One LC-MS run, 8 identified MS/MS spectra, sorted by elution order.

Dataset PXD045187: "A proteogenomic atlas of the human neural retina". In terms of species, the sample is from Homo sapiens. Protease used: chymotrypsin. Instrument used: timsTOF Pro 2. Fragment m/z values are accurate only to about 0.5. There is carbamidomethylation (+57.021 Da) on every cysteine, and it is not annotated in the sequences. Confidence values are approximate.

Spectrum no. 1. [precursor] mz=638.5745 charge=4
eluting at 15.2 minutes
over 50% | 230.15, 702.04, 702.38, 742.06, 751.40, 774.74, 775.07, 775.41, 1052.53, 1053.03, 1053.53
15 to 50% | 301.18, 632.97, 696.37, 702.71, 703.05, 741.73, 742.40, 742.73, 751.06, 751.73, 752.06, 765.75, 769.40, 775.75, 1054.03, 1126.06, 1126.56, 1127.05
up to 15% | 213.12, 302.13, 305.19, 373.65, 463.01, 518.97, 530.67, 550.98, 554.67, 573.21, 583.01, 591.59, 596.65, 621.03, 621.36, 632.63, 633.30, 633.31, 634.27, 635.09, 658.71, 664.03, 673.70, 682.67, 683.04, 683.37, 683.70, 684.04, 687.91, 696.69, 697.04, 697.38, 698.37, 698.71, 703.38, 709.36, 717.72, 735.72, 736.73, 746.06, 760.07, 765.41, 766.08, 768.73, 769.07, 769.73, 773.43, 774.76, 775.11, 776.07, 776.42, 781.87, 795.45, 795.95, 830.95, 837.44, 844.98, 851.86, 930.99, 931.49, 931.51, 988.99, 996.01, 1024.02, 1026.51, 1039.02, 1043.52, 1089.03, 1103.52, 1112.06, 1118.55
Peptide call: KNVIKEKYGKDATNVGDEGGFAPN
Reliability: 99%
Chemical formula: C111H175N31O38; Monoisotopic mass: 2550.2714 Da; From protein: Alpha-enolase (ENO1, P06733); Protein's organism: Homo sapiens
Assigned peaks: 213.12: y2-NH3; 230.15: y2; 301.18: y3; 683.37: b19^3; 687.91: b12^2; 702.38: b20^3; 751.40: b21^3; 775.07: y16^2; 795.45: b14^2; 844.98: b15^2; 930.99: b17^2; 1024.02: b19^2; 1052.53: b20^2; 1126.56: b21^2

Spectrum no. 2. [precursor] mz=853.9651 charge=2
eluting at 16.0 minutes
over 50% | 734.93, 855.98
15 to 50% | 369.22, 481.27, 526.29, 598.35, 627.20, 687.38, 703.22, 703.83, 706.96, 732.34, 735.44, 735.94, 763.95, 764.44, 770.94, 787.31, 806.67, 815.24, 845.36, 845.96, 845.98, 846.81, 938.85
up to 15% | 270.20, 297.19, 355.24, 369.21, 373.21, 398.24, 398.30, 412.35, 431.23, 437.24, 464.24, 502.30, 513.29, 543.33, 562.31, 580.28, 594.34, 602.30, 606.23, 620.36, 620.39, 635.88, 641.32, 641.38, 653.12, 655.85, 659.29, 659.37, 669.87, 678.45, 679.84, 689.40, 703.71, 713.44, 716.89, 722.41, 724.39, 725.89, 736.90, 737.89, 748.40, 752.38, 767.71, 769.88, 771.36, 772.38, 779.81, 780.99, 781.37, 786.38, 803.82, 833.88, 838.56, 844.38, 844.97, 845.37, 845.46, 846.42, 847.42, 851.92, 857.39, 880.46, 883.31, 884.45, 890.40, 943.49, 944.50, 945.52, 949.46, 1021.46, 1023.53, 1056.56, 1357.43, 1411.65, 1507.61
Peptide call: IVGKKCAADLGLNKGY
Reliability: 99%
Chemical formula: C75H127N21O22S; Monoisotopic mass: 1705.9185 Da; From protein: Adenosine 5'-monophosphoramidase HINT1 (HINT1, P49773); Protein's organism: Homo sapiens
Assigned peaks: 270.20: b3; 398.24: b4; 481.27: y4; 526.29: b5; 594.34: y5; 734.93: b14^2; 764.44: y7; 844.97: parent-H2O^2; 943.49: b9; 1021.46: y10; 1056.56: b10

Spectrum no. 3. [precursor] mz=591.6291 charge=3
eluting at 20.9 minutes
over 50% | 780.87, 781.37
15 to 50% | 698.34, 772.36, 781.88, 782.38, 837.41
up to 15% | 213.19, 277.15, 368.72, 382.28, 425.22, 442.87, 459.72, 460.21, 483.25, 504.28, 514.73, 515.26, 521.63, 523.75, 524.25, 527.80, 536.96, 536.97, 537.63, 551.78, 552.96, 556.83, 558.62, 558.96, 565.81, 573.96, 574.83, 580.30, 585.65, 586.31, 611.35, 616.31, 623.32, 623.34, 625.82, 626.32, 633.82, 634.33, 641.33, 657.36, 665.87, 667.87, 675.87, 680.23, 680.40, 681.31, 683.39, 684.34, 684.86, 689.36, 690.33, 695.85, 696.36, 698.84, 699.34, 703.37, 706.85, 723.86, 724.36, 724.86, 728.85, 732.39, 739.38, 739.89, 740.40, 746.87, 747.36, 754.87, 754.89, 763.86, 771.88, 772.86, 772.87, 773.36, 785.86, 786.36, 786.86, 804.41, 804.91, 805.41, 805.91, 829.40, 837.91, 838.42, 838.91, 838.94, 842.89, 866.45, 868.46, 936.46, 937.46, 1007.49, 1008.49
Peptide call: VINGGSHAGNKLAMQEF
Reliability: 99%
Chemical formula: C76H121N23O24S; Monoisotopic mass: 1771.8676 Da
Assigned peaks: 213.19: b2; 723.86: y14^2; 780.87: y15^2; 837.41: y16^2; 866.45: y7

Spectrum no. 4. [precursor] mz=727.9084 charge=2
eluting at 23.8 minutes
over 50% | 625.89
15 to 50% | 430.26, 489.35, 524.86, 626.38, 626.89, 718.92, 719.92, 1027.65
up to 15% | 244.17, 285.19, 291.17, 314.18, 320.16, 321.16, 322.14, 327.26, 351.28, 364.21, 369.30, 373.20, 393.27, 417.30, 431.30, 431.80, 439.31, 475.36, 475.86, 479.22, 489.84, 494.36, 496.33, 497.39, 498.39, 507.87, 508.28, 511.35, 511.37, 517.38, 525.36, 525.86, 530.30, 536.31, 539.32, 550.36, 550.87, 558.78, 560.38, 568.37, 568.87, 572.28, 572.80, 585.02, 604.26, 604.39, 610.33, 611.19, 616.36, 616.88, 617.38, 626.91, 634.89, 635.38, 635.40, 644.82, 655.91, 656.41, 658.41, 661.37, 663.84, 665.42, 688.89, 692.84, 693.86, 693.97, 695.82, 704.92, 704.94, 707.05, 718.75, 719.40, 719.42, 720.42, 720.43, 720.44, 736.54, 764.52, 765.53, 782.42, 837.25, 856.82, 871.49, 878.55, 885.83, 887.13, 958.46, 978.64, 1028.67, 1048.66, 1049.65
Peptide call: VLRKPGINVASDW
Reliability: 99%
Chemical formula: C66H107N19O18; Monoisotopic mass: 1453.8041 Da; From protein: Neutral alpha-glucosidase AB (GANAB, Q14697); Protein's organism: Homo sapiens
Assigned peaks: 320.16: y2; 351.28: b3-H2O; 369.30: b3; 489.35: b9^2; 497.39: b4; 524.86: b10^2; 625.89: b12^2; 718.92: parent-H2O^2; 764.52: b7; 765.53: b7 isotope; 878.55: b8; 958.46: y9; 1048.66: b10

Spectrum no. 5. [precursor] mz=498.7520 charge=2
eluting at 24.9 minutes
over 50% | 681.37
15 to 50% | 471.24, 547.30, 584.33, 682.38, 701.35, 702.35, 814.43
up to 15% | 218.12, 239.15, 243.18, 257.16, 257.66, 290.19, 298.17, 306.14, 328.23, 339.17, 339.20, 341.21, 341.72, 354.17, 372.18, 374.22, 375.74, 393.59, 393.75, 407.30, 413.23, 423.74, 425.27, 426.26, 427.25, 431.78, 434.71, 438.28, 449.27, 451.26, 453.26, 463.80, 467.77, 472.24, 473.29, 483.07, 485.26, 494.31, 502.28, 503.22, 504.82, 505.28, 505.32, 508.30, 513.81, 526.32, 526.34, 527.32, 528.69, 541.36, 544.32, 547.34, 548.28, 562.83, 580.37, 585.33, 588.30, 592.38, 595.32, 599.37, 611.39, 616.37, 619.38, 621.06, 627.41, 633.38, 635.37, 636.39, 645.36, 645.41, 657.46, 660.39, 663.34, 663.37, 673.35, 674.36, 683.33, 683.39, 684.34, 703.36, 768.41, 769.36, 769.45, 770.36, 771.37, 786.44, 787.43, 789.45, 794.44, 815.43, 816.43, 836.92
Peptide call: DSLPLVDTH
Reliability: 99%
Chemical formula: C43H69N11O16; Monoisotopic mass: 995.4924 Da; From protein: Vimentin (VIM, P08670); Protein's organism: Homo sapiens
Assigned peaks: 239.15: y2-H2O; 257.16: y2; 298.17: b3-H2O; 354.17: y3-H2O; 372.18: y3; 413.23: b4; 453.26: y4-H2O; 471.24: y4; 472.24: y4 isotope; 508.30: b5-H2O; 526.32: b5; 584.33: y5; 585.33: y5 isotope; 663.37: y6-H2O; 681.37: y6; 682.38: y6 isotope; 794.44: y7

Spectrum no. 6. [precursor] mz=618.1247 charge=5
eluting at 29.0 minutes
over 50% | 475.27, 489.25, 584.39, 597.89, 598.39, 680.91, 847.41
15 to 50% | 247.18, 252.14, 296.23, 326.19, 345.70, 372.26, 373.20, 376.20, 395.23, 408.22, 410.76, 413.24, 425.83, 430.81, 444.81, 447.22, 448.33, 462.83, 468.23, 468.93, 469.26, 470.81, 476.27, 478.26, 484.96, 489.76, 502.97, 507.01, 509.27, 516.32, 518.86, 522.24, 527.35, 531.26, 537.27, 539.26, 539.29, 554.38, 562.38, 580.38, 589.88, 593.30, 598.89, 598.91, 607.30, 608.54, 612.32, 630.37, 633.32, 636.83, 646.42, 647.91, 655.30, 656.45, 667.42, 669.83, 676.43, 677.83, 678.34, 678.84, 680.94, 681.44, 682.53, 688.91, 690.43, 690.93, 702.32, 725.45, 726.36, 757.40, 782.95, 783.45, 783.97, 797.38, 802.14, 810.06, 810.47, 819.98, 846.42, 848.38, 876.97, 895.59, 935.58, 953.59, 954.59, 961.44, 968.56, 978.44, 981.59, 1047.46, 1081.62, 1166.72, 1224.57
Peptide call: LQGGAKRVIISAPSADAPMFVMGVNHEKY
Reliability: 99%
Chemical formula: C137H220N38O39S2; Monoisotopic mass: 3085.5841 Da; From protein: Glyceraldehyde-3-phosphate dehydrogenase (GAPDH, P04406); Protein's organism: Homo sapiens
Assigned peaks: 345.70: y5^2; 489.25: y8^2; 518.86: b10^2; 537.27: b6-H2O; 562.38: b11^2; 597.89: b12^2; 646.42: b13^2; 725.45: b15^2; 726.36: y12^2; 782.95: b16^2; 810.47: b8; 846.42: y7

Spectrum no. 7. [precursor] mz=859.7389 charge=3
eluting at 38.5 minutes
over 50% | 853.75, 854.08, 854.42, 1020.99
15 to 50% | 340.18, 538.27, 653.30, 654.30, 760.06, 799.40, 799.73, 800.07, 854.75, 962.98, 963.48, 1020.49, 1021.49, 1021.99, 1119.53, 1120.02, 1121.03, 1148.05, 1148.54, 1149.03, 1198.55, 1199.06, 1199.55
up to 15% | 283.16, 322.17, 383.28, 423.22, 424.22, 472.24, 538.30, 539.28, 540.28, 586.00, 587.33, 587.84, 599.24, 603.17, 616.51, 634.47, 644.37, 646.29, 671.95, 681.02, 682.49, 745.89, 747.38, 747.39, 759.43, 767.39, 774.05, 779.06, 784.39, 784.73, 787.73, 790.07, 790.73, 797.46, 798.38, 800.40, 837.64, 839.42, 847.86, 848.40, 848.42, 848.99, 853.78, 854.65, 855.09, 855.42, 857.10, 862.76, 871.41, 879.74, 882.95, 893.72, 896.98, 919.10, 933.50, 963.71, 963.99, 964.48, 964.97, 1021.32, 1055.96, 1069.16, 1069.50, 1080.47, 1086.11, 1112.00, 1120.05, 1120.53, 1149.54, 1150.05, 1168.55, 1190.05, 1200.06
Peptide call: NQIGAKFWEVISDEHGIDPTGTY
Reliability: 90%
Chemical formula: C116H169N29O38; Monoisotopic mass: 2576.2183 Da
Assigned peaks: 283.16: y2; 322.17: y3-H2O; 340.18: y3; 423.22: y4-H2O; 538.27: y5; 587.33: b10^2; 646.29: y12^2; 653.30: y6; 654.30: y6 isotope; 759.43: b7; 799.40: b22^3; 854.08: parent-H2O^3; 962.98: b17^2; 1020.99: b18^2; 1069.16: b19^2; 1112.00: y20^2; 1119.53: b20^2; 1148.54: b21^2; 1168.55: y21^2; 1199.06: b22^2

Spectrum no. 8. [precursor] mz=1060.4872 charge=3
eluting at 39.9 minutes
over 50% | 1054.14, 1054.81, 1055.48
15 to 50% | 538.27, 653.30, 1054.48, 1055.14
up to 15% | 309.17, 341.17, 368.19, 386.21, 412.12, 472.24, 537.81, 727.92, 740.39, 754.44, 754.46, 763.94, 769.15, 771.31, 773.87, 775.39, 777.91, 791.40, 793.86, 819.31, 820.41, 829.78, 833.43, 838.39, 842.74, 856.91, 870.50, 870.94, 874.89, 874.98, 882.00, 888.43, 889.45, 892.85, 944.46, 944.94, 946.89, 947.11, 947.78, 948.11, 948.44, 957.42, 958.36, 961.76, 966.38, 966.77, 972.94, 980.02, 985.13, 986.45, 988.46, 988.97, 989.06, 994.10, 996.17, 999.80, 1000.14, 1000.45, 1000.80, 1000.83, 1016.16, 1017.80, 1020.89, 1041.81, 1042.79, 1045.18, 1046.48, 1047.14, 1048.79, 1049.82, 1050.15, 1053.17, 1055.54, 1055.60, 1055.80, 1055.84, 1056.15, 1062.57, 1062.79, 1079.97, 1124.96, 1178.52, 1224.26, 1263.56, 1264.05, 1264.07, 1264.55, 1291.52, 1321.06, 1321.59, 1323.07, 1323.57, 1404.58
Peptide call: QAGQCGNQIGAKFWEVISDEHGIDPTGTY picked at isotope +1
Reliability: 90%
Chemical formula: C138H204N38O47S; Monoisotopic mass: 3177.4462 Da
Assigned peaks: 368.19: b4-NH3; 538.27: y5; 653.30: y6; 773.87: b14^2; 838.39: b15^2; 842.74: b23^3; 944.46: b17^2; 947.11: b26^3; 957.42: b9; 986.45: a10; 1000.14: b28^3; 1054.14: parent-H2O^3; 1263.56: b23^2; 1291.52: y12; 1404.58: y13